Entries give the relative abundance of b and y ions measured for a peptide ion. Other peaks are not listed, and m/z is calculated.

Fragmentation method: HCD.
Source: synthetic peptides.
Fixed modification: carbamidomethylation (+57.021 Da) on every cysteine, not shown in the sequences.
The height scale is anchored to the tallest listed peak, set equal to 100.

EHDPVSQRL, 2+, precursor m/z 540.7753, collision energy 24
132.102(1%) y1+
267.109(47%) b2+
288.203(2%) y2+
350.211(1%) y6++
382.136(47%) b3+
407.725(1%) y7++
416.262(3%) y3+
475.228(6%) b8++
476.254(18%) y8++
479.188(1%) b4+
503.294(16%) y4+
578.257(2%) b5+
602.362(3%) y5+
699.415(100%) y6+
814.442(62%) y7+

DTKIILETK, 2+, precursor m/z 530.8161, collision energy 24
147.113(9%) y1+
217.082(5%) b2+
248.160(43%) y2+
345.177(10%) b3+
377.203(7%) y3+
422.779(42%) y7++
458.261(17%) b4+
473.303(100%) y8++
490.287(15%) y4+
571.345(7%) b5+
603.371(32%) y5+
684.429(3%) b6+
716.455(54%) y6+
813.472(20%) b7+
844.550(14%) y7+
914.519(5%) b8+

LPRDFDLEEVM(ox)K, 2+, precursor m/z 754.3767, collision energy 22
147.113(23%) y1+
294.148(79%) y2+
367.245(8%) b3+
393.217(32%) y3+
482.272(9%) b4+
522.259(47%) y4+
558.272(20%) b9++
607.806(14%) b10++
649.308(32%) y10++
651.302(9%) y5+
681.324(40%) b11++
744.367(100%) b6+
764.386(67%) y6+
857.452(17%) b7+
986.494(45%) b8+
1026.481(9%) y8+
1115.537(68%) b9+
1214.605(61%) b10+
1361.641(24%) b11+

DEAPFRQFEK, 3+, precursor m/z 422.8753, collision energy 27
147.113(10%) y1+
245.077(33%) b2+
276.155(3%) y2+
316.114(3%) b3+
354.195(1%) y5++
423.224(4%) y3+
427.730(4%) y6++
476.256(100%) y7++
511.775(91%) y8++
551.282(1%) y4+
576.296(5%) y9++
707.383(2%) y5+
854.452(4%) y6+
951.505(2%) y7+

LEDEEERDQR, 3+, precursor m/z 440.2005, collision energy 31
175.119(7%) y1+
243.134(8%) b2+
287.656(5%) y4++
303.178(72%) y2+
352.178(8%) y5++
416.699(7%) y6++
481.220(21%) y7++
538.734(98%) y8++
603.255(100%) y9++

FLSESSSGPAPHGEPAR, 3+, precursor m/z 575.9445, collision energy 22
175.119(1%) y1+
261.160(20%) b2+
343.209(3%) y3+
348.192(3%) b3+
382.196(2%) y7++
466.241(3%) y9++
472.251(1%) y4+
477.234(2%) b4+
494.752(5%) y10++
529.273(1%) y5+
538.268(7%) y11++
564.266(3%) b5+
581.784(12%) y12++
625.300(20%) y13++
689.821(10%) y14++
733.337(100%) y15++
738.330(1%) b7+
763.385(3%) y7+
789.879(4%) y16++

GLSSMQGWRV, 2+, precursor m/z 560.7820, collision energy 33
118.086(5%) y1+
171.113(34%) b2+
258.145(11%) b3+
274.187(16%) y2+
388.697(5%) y6++
460.267(9%) y3+
502.243(2%) b9++
517.288(65%) y4+
645.347(74%) y5+
776.387(43%) y6+
863.419(50%) y7+
950.451(100%) y8+

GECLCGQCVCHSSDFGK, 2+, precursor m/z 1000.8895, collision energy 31
147.113(8%) y1+
187.071(12%) b2+
204.134(30%) y2+
347.102(100%) b3+
351.203(54%) y3+
460.186(17%) b4+
466.230(11%) y4+
553.262(14%) y5+
620.217(12%) b5+
640.294(40%) y6+
691.285(6%) y12++
771.300(25%) y13++
777.353(40%) y7+
805.297(6%) b7+
827.842(13%) y14++
907.857(20%) y15++
937.383(54%) y8+
965.327(4%) b8+
972.379(3%) y16++
1036.452(23%) y9+
1196.482(41%) y10+
1324.541(8%) y11+
1361.485(7%) b11+
1381.562(60%) y12+
1448.517(5%) b12+
1541.593(46%) y13+
1650.576(13%) b14+
1654.677(8%) y14+
1797.645(3%) b15+